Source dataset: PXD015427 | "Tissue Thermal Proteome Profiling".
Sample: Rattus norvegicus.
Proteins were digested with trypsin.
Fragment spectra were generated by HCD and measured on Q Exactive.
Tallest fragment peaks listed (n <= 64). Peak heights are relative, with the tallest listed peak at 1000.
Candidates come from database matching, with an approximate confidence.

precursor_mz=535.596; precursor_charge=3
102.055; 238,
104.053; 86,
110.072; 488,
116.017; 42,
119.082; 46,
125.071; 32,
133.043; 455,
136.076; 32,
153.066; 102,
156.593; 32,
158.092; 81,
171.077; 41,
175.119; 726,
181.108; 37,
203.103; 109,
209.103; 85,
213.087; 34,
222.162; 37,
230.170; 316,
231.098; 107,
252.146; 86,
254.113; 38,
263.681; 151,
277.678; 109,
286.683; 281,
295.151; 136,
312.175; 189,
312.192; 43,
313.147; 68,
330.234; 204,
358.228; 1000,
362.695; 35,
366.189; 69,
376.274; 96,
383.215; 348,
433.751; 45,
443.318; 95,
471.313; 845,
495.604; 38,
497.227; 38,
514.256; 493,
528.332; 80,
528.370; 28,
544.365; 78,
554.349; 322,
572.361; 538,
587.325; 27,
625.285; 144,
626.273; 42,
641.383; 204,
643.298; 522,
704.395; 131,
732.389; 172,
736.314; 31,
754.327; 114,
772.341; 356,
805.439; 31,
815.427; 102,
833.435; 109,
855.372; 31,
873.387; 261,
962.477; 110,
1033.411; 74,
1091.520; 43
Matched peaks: 175.119 = y1 | 312.175 = y2 | 156.593 = y2^2 | 383.215 = y3 | 514.256 = y4 | 643.298 = y5 | 772.341 = y6 | 873.387 = y7 | 1033.411 = y8 | 358.228 = b1 | 471.313 = b2 | 572.361 = b3 | 732.389 = b4 | 833.435 = b5 | 962.477 = b6 | 1091.520 = b7 | 158.092 = y1-NH3 | 295.151 = y2-NH3 | 366.189 = y3-NH3 | 497.227 = y4-NH3 | 625.285 = y5-H2O | 626.273 = y5-NH3 | 313.147 = y5-H2O^2 | 754.327 = y6-H2O | 855.372 = y7-H2O | 554.349 = b3-H2O | 815.427 = b5-H2O | 330.234 = a1 | 443.318 = a2 | 544.365 = a3 | 704.395 = a4 | 805.439 = a5 | 181.108 = AH-CO internal | 203.103 = TE-CO internal | 209.103 = AH internal | 213.087 = TE-H2O internal | 231.098 = TE internal | 102.055 = imm E | 104.053 = imm M | 110.072 = imm H | 133.043 = imm C(cam) | 230.170 = tag ion
Plausible peptides:
* [+229.1629]-QLTC[+57.0215]TEEMAHR, 99%
Modifications: a TMT 6/10/11-plex tag on the N-terminus and carbamidomethylation on C4
Formula: C62[13C]4H110N19[15N]O22S2
Monoisotopic mass: 1603.7650 Da
Explained intensity: 85%
Cleavages seen: 10 of 10
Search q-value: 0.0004
Protein match: Na(+)/H(+) exchange regulatory cofactor NHE-RF2 (Nherf2, Q920G2)
Protein's organism: Rattus norvegicus
Neutral mass: 1603.766 Da
Stretches of unproven order: none